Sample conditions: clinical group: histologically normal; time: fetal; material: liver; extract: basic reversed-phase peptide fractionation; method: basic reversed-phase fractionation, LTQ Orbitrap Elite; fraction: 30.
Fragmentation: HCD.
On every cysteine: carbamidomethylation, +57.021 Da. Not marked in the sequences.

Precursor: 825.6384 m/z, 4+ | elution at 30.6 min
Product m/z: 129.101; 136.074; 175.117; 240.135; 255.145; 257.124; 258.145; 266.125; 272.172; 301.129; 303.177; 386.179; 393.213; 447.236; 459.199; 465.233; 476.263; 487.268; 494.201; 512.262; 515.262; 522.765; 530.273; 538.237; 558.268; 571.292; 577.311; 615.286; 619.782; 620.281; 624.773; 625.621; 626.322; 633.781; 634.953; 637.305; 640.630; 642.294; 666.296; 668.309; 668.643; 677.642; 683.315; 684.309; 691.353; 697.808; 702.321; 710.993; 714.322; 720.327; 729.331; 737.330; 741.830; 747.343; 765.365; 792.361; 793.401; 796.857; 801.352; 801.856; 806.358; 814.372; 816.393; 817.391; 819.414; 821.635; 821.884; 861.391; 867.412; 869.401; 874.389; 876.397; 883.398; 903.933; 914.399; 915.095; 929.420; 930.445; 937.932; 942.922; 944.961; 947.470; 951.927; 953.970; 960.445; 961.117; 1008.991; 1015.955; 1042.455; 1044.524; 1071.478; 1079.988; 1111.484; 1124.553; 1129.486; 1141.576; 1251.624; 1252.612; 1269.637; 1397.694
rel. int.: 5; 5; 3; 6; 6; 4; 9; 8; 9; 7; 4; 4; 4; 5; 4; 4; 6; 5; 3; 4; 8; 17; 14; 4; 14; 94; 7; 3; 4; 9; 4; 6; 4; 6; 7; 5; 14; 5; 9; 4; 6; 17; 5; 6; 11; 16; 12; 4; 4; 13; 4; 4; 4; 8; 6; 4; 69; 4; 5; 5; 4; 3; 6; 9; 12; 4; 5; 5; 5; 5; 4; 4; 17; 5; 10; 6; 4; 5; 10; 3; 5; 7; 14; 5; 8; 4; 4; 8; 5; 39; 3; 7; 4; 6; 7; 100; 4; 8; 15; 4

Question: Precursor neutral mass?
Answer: 3298.524 Da, the result of (m/z minus 1.00728) times 4.

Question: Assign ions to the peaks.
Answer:
| m/z | ion |
|---|---|
| 175.117 | y1 +R |
| 272.172 | y2 +P |
| 476.263 | y4 +GF |
| 577.311 | y5 +T |
| 691.353 | y6 +N |
| 819.414 | y7 +Q |
| 947.470 | y8 +Q |
| 1044.524 | y9 +P |
| 522.765 | y9++ |
| 1141.576 | y10 +P |
| 571.292 | y10++ |
| 1269.637 | y11 +Q |
| 1397.694 | y12 +Q |
| 903.933 | y16++ |
| 960.445 | y26+++ |
| 258.145 | b3 +VGT |
| 558.268 | b5 +YH |
| 615.286 | b6 +G |
| 702.321 | b7 +S |
| 914.399 | b9 +PD |
| 1042.455 | b10 +Q |
| 1129.486 | b11 +S |
| 633.781 | b12++ +H |
| 697.808 | b13++ +Q |
| 747.343 | b14++ +V |
| 883.398 | b17++ +TGN |
| 951.927 | b18++ +H |
| 634.953 | b18+++ |
| 1015.955 | b19++ +Q |
| 677.642 | b19+++ |
| 1079.988 | b20++ +Q |
| 720.327 | b20+++ |
| 255.145 | y2-NH3 |
| 930.445 | y8-NH3 |
| 465.233 | y8-H2O++ |
| 1124.553 | y10-NH3 |
| 1251.624 | y11-H2O |
| 1252.612 | y11-NH3 |
| 626.322 | y11-H2O++ |
| 816.393 | y14-NH3++ |
| 944.961 | y17-NH3++ |
| 1008.991 | y18-NH3++ |
| 240.135 | b3-H2O |
| 684.309 | b7-H2O |
| 1111.484 | b11-H2O |
| 624.773 | b12-H2O++ |
| 874.389 | b17-H2O++ |
| 942.922 | b18-H2O++ |
| 1071.478 | b20-NH3++ |
| 129.101 | a2 |
| 530.273 | a5 |
| 257.124 | int QQ |
| 266.125 | int HQ |
| 301.129 | int YH |
| 459.199 | int GTYH |
| 136.074 | Imm-Y |

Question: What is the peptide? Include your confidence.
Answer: VGTYHGSPDQSHQVTGNHQQPPQQNTGFPR (near certain, 99%)

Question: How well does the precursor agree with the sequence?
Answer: The calculated m/z comes out at 825.6386, for an error of -0.2 ppm.

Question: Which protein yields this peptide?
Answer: Caprin-1 (CAPRIN1, Q14444), residues 570 to 599.